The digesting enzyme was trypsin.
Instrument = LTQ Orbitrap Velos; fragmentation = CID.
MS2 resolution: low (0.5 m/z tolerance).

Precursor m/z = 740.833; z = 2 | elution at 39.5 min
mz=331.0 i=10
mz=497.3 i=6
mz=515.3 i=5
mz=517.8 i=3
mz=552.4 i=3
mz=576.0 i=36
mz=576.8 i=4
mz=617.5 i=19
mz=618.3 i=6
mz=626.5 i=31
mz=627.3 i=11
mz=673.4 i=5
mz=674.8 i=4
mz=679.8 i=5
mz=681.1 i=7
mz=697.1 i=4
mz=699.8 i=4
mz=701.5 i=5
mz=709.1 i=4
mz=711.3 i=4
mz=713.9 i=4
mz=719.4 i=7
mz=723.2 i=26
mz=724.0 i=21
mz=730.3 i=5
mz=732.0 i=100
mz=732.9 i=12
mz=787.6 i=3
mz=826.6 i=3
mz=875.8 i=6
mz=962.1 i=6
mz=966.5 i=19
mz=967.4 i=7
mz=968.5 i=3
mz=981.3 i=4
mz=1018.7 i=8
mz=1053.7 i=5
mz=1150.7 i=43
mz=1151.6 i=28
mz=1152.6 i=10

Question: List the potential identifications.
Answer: DNTPSPGMELYEK
Est. probability: 99%
Other possibilities: none found

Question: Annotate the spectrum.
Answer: 552.4 (y4); 966.5 (y8); 1150.7 (y10); 576.0 (y10 2+); 626.5 (y11 2+); 331.0 (b3); 515.3 (b5); 617.5 (y11-H2O 2+); 497.3 (b5-H2O); 732.0 (precursor-H2O 2+); 967.4 (y8 isotope); 1151.6 (y10 isotope)

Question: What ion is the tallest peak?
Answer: The signal at m/z 732.0 corresponds to precursor-H2O 2+, namely the whole peptide after loss of water.

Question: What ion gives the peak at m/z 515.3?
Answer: Peak at m/z 515.3, assigned b5: the first 5 residues (DNTPS), charge 1+.

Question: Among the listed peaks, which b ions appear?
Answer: b3 and b5.